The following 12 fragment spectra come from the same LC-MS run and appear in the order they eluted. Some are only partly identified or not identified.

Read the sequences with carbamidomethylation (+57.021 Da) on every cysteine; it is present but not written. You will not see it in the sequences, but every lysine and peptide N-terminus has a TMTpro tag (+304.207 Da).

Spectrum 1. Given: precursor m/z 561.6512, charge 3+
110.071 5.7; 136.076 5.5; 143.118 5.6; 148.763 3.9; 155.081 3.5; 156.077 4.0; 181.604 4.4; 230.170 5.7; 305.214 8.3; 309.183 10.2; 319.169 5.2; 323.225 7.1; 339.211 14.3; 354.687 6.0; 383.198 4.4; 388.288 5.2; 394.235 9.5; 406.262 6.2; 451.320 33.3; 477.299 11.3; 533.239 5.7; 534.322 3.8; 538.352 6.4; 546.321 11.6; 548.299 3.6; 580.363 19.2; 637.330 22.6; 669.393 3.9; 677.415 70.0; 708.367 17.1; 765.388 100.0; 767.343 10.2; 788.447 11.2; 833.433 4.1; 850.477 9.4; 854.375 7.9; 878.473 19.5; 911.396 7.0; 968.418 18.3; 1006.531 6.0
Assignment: TACAGIQPEK
Assignment confidence: 0.99
Modified residues: only the fixed ones | Calculated mass: 1681.9318 Da | Mass error: -0.0 ppm | Taxon: Mus musculus
Peak labels:
intact tag 305.214
y3²⁺ 339.211
y4-H2O²⁺ 394.235
b1 406.262
y1 451.320
b2 477.299
y2 580.363
b3 637.330
y3 677.415
b4 708.367
b5 765.388
y4-NH3 788.447
a6 850.477
b6 878.473
b7 1006.531

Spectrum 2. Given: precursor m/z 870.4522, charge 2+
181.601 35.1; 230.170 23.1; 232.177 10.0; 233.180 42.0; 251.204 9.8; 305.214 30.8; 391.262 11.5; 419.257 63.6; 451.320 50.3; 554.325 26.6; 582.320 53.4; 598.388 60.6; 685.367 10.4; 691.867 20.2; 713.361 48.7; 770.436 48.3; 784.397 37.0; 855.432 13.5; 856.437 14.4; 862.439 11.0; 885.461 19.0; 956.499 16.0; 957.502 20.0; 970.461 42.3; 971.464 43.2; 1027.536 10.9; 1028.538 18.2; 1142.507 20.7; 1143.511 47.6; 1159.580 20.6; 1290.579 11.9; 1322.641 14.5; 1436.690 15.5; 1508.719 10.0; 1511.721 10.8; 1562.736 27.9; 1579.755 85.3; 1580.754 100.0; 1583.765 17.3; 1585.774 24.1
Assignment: NYMAADGDFK
Assignment confidence: 0.99
Modified residues: only the fixed ones | Calculated mass: 1738.8846 Da | Mass error: +3.0 ppm | Taxon: Mus musculus
Peak labels:
intact tag 305.214
a1 391.262
b1 419.257
y1 451.320
a2 554.325
b2 582.320
y2 598.388
a3 685.367
b3 713.361
y4 770.436
b4 784.397
b5 855.432
b5 M+1 856.437
y5 885.461
y6 956.499
b6 970.461
b6 M+1 971.464
y7 1027.536
b8 1142.507

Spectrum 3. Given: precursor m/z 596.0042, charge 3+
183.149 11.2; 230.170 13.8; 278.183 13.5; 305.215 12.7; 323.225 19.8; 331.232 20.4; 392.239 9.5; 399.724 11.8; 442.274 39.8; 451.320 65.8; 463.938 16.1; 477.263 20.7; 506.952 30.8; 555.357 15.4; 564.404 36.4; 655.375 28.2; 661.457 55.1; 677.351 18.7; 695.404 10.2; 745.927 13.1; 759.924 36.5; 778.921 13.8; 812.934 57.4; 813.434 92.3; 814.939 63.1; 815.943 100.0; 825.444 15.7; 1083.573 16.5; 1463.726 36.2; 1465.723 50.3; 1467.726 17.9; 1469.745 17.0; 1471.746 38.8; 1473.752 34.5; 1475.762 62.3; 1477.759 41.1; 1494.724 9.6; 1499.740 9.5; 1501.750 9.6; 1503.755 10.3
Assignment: unknown

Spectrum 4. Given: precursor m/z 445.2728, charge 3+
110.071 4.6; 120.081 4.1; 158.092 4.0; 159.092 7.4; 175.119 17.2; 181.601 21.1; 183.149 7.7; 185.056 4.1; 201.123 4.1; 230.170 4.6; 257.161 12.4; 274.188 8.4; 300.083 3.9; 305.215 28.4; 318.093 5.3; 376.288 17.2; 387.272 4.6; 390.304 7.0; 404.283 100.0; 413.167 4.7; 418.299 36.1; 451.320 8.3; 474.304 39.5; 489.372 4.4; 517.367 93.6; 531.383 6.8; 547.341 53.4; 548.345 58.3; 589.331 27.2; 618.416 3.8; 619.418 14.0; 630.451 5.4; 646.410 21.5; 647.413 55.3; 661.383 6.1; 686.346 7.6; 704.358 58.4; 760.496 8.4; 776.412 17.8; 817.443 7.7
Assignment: VLIDDSIVR
Assignment confidence: 0.99
Modified residues: only the fixed ones | Calculated mass: 1332.7938 Da | Mass error: +2.1 ppm | Taxon: Mus musculus
Peak labels:
y1-NH3 158.092
y1 175.119
int(SI) 201.123
y2-NH3 257.161
y2 274.188
int(DDS-H2O) 300.083
intact tag 305.215
int(DDS) 318.093
a1 376.288
y3 387.272
b1 404.283
y4 474.304
a2 489.372
b2 517.367
y5 589.331
b3 630.451
y6-H2O 686.346
y6 704.358
y7 817.443

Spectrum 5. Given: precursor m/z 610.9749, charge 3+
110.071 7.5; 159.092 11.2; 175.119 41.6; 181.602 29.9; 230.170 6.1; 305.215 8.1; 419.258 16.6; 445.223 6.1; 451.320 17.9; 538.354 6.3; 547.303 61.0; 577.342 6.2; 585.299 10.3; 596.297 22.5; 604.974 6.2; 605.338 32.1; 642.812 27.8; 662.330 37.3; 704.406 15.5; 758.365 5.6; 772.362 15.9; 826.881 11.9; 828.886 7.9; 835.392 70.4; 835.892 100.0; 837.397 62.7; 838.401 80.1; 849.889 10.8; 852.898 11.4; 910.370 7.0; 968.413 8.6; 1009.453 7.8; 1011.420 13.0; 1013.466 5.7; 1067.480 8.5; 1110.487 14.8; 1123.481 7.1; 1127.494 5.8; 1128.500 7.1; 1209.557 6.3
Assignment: NWVVTGADDMQIR plus a sodium ion in place of a proton (+21.982 Da), site not determined
Assignment confidence: 0.90
Taxon: Mus musculus
Peak labels:
W immonium 159.092
y1 175.119
intact tag 305.215
b1 419.258
y4 547.303
a2 577.342
parent-H2O³⁺ 604.974
b2 605.338
y5 662.330
b3 704.406
y8-NH3 910.370
y9-NH3 1011.420
y10-NH3 1110.487
y11-NH3 1209.557

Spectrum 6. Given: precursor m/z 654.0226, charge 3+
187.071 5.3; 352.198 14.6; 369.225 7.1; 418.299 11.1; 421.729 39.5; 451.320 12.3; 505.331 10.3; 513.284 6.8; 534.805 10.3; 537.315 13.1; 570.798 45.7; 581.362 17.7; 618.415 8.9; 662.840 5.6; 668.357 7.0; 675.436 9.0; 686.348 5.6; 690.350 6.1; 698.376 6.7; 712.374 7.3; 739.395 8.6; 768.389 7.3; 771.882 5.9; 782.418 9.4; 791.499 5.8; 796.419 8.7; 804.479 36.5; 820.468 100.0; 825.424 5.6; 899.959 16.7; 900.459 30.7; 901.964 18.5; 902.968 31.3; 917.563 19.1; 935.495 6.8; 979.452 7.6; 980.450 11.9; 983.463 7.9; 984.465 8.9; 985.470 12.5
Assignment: IYPLPDDPSVPAPPR with a sodium ion in place of a proton (+21.982 Da) (unlocalised)
Assignment confidence: 0.90
Taxon: Mus musculus
Peak labels:
y3-NH3 352.198
y3 369.225
b1 418.299
y5 537.315
b2 581.362
y13²⁺ 690.350
y14²⁺ 771.882
b4 791.499
y8 820.468
y9 935.495

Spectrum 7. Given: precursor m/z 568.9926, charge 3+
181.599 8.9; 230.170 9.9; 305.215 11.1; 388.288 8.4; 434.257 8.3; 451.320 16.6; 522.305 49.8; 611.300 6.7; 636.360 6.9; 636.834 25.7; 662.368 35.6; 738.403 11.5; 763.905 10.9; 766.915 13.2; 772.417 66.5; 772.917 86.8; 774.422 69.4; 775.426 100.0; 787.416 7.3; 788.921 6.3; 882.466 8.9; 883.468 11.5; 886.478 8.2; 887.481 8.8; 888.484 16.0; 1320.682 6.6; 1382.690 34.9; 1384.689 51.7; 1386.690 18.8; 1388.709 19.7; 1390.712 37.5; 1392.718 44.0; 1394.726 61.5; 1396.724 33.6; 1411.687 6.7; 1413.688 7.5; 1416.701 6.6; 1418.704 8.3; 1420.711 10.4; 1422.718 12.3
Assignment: no reliable match

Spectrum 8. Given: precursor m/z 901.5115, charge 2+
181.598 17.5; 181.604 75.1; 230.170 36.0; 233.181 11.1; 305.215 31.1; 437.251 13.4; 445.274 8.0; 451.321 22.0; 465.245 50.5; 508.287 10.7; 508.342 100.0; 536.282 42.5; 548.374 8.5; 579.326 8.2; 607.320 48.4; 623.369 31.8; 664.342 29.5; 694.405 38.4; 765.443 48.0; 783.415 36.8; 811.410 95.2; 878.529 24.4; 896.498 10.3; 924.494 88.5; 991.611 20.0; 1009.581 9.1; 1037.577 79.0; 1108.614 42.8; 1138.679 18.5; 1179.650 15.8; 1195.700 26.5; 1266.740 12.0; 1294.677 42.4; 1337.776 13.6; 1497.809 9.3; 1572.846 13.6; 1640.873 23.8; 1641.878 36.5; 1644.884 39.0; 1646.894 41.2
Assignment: CAAGFLLAADGK
Assignment confidence: 0.99
Modified residues: only the fixed ones | Calculated mass: 1801.0053 Da | Mass error: +1.7 ppm | Taxon: Mus musculus
Peak labels:
intact tag 305.215
a1 437.251
y1 451.321
b1 465.245
a2 508.287
y2 508.342
b2 536.282
a3 579.326
b3 607.320
y3 623.369
b4 664.342
y4 694.405
y5 765.443
a5 783.415
b5 811.410
y6 878.529
a6 896.498
b6 924.494
y7 991.611
a7 1009.581
b7 1037.577
b8 1108.614
y8 1138.679
b9 1179.650
y9 1195.700
y10 1266.740
b10 1294.677
y11 1337.776

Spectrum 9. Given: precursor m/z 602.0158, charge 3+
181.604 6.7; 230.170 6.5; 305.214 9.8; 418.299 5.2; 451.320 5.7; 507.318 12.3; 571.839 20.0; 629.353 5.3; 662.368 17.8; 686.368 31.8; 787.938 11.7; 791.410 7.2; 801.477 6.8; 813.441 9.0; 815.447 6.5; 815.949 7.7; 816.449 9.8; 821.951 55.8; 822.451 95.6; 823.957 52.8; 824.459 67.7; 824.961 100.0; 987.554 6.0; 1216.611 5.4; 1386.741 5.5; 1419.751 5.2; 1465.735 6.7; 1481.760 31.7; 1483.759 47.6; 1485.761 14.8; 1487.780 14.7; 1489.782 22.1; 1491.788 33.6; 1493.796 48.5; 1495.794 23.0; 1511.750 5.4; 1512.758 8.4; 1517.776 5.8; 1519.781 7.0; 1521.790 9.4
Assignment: not identified

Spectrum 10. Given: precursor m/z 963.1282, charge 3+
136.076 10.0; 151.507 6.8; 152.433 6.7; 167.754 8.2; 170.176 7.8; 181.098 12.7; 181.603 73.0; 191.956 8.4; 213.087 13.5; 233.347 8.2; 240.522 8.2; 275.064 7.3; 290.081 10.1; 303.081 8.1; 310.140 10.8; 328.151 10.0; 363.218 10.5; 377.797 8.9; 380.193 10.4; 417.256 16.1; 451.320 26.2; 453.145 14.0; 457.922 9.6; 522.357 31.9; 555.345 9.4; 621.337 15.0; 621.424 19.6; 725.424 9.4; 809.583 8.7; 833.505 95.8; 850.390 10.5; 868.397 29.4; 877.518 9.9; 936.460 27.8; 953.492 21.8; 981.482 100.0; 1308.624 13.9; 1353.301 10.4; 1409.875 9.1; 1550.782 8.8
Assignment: CGVCSLPTEYCEYMPDVAK
Assignment confidence: 0.90
Modified residues: only the fixed ones | Calculated mass: 2886.3557 Da | Mass error: +2.4 ppm | Taxon: Mus musculus
Peak labels:
Y immonium 136.076
int(PD) 213.087
int(CE) 290.081
int(PTE-H2O) 310.140
int(PTE) 328.151
y5²⁺ 417.256
y1 451.320
int(EYC) 453.145
y2 522.357
b3 621.337
y3 621.424
y5 833.505
b5-H2O 850.390
b5 868.397
a6 953.492
b6 981.482
b9 1308.624

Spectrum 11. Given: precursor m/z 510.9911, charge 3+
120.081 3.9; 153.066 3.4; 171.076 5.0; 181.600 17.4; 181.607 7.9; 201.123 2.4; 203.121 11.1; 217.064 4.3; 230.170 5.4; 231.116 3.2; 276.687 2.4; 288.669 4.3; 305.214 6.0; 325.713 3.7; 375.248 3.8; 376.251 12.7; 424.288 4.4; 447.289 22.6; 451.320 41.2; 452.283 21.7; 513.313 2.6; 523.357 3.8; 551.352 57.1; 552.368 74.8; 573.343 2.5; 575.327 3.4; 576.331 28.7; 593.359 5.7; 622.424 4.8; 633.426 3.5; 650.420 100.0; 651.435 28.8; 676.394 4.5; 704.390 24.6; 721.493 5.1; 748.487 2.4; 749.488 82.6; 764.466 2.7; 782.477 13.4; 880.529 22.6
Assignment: FVVVMVTK
Assignment confidence: 0.99
Modified residues: only the fixed ones | Calculated mass: 1529.9501 Da | Mass error: +0.9 ppm
Peak labels:
F immonium 120.081
int(VT) 201.123
int(VM-CO) 203.121
int(VM) 231.116
y2²⁺ 276.687
intact tag 305.214
a1 424.288
y1 451.320
b1 452.283
a2 523.357
b2 551.352
y2 552.368
a3 622.424
y3-H2O 633.426
b3 650.420
y3 651.435
a4 721.493
b4 749.488
y4-H2O 764.466
y4 782.477
b5 880.529

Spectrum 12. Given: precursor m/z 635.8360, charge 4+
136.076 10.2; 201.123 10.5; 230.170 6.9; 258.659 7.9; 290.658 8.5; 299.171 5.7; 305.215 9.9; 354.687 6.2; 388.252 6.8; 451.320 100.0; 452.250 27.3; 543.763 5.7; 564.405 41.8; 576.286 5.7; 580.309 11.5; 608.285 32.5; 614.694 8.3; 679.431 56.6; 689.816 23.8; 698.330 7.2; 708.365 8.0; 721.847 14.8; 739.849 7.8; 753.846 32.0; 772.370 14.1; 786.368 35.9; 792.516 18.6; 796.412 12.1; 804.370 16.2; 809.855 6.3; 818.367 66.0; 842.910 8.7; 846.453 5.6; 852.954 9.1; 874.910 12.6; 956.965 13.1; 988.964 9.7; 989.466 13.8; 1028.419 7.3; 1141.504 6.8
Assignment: M[Oxidation]QQQLDEYQELLDIK with a sodium ion in place of a proton (+21.982 Da); the site is not settled
Assignment confidence: 0.90
Taxon: Mus musculus
Peak labels:
Y immonium 136.076
intact tag 305.215
y4-NH3²⁺ 388.252
y1 451.320
b1 452.250
y2 564.405
b2 580.309
y3 679.431
b3 708.365
y4 792.516
y10²⁺ 796.412
y11²⁺ 852.954

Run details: Sample: Mus musculus. Conditions of this sample: multiplex: pooled TMTpro-16plex channels of mixed experimental conditions. Proteins were proteolysed with trypsin. Fragmentation by HCD; spectra measured on Orbitrap Eclipse.